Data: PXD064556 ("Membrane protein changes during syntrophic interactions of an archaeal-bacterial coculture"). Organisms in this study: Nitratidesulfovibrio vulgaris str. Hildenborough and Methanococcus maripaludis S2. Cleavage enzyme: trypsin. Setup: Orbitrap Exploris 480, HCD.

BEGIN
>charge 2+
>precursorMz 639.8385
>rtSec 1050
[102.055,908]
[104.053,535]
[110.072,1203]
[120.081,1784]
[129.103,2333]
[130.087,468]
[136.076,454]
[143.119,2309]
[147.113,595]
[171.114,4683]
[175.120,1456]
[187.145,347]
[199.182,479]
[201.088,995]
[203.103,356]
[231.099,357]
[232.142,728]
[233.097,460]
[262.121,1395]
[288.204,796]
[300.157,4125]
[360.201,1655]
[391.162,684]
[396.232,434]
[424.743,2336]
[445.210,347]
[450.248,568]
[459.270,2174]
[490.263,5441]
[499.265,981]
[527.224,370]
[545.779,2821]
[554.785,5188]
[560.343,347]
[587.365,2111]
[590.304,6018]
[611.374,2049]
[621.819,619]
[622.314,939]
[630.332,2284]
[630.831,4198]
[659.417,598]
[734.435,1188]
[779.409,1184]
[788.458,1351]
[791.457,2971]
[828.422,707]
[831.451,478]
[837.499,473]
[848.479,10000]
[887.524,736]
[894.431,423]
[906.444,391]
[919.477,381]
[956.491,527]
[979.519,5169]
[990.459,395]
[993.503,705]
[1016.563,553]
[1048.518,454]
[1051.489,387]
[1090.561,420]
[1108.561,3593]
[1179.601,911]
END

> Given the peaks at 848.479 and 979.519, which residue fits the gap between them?
The interval measures 131.040 and matches methionine (M), residue mass 131.040.

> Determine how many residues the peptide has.
A total of 12 residues.

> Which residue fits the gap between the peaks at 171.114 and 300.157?
A gap of 129.043 fits glutamate (E), residue mass 129.043.

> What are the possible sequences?
VAEMGGFKVQGR 99%

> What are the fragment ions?
102.06 -> immonium E; 104.05 -> immonium M; 120.08 -> immonium F; 143.12 -> a2; 171.11 -> b2; 175.12 -> y1; 201.09 -> AE internal; 232.14 -> y2; 300.16 -> b3; 360.20 -> y3; 396.23 -> y7++; 424.74 -> y8++; 459.27 -> y4; 490.26 -> y9++; 545.78 -> y10-H2O++; 554.79 -> y10++; 587.37 -> y5; 590.30 -> y11++; 630.83 -> precursor-H2O++; 734.44 -> y6; 791.46 -> y7; 831.45 -> y8-NH3; 848.48 -> y8; 919.48 -> b9; 979.52 -> y9; 1090.56 -> y10-H2O; 1108.56 -> y10; 1179.60 -> y11
Likely interfering peptide: FNEVEVDGKLK, charge 2, m/z 639.34; its peaks: 147.11 -> y1; 262.12 -> b2; 391.16 -> b3; 560.34 -> y5; 659.42 -> y6; 788.46 -> y7; 887.52 -> y8; 1016.56 -> y9